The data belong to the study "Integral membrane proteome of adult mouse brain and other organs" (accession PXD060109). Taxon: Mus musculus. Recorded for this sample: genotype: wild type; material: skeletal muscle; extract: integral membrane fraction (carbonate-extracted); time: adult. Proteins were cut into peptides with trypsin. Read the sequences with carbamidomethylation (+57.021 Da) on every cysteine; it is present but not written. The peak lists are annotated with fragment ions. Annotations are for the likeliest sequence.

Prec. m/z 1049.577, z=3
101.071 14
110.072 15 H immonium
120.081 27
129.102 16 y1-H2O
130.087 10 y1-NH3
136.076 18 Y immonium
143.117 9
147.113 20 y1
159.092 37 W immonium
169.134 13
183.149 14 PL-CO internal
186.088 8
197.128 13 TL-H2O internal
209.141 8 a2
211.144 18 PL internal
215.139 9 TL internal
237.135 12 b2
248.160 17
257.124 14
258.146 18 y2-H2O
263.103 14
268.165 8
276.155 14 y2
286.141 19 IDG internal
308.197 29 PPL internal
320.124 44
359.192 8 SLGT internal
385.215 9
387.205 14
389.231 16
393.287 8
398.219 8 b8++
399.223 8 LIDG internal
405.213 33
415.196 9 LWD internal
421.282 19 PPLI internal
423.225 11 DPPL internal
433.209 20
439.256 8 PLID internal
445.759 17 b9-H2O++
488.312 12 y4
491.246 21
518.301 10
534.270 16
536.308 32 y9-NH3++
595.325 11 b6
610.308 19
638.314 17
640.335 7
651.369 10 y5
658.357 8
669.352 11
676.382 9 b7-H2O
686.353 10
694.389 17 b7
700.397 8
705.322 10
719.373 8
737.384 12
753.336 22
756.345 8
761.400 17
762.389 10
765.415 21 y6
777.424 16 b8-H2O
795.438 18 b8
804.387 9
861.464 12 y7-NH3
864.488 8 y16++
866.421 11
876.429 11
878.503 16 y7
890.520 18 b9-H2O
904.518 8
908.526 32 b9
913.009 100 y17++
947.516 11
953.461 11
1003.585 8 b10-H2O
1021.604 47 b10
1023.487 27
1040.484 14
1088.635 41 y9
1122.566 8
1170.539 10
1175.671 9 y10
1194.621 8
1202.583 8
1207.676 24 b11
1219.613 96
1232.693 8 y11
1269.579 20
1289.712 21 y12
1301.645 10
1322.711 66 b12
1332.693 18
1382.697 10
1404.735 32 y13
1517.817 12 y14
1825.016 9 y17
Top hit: HVSLGTVTLLWDPPLIDGGSPIINYVIEK
Certainty: 99%
Calculated monoisotopic mass: 3145.7063 Da
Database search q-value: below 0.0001
Measured neutral mass: 3145.709 Da
Apparently also in the isolation window: FDGILGMGYPHISVNNVLPVFDNLMQQK (3+), giving b2 = 263.103 | b3 = 320.124 | b4 = 433.209 | y4 = 534.270 | y6 = 761.400 | y7 = 876.429 | y8 = 1023.487 | y9 = 1122.566 | y10 = 1219.613 | b12 = 1301.645 | y11 = 1332.693